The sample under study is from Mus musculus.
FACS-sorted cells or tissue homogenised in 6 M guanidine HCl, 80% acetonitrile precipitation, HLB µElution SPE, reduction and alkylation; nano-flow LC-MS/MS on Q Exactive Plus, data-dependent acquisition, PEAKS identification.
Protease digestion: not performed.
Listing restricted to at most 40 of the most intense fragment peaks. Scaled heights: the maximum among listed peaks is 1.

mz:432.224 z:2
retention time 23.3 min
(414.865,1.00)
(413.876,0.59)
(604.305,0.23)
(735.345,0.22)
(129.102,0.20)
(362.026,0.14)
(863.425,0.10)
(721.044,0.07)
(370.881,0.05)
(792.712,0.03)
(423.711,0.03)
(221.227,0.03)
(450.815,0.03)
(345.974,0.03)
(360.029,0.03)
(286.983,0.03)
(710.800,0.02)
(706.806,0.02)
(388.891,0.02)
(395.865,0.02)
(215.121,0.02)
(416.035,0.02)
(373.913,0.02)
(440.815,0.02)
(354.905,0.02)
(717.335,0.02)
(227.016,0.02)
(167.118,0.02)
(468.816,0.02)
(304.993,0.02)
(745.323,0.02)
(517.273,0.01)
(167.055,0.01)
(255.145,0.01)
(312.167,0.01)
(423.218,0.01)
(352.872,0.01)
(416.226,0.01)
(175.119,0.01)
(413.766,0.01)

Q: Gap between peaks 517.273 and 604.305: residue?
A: The gap equals 87.032 and corresponds to serine (S), which has a residue mass of 87.032.

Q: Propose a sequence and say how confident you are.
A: KMSTSGPR
How sure: firm
Close rivals: none

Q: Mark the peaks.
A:
- 175.119: y1
- 255.145: y2-NH3
- 312.167: y3-NH3
- 416.226: y4
- 423.218: precursor-H2O^2+
- 423.711: precursor-NH3^2+
- 517.273: y5
- 604.305: y6
- 717.335: y7-H2O
- 735.345: y7

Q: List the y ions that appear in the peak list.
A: y1, y4, y5, y6 and y7.

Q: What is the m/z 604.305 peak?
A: Peak m/z 604.305 -> y6: the last 6 residues (STSGPR), charge 1+.

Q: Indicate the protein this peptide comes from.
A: Keratin, type II cytoskeletal 8 (Krt8, P11679), residues 11 to 18.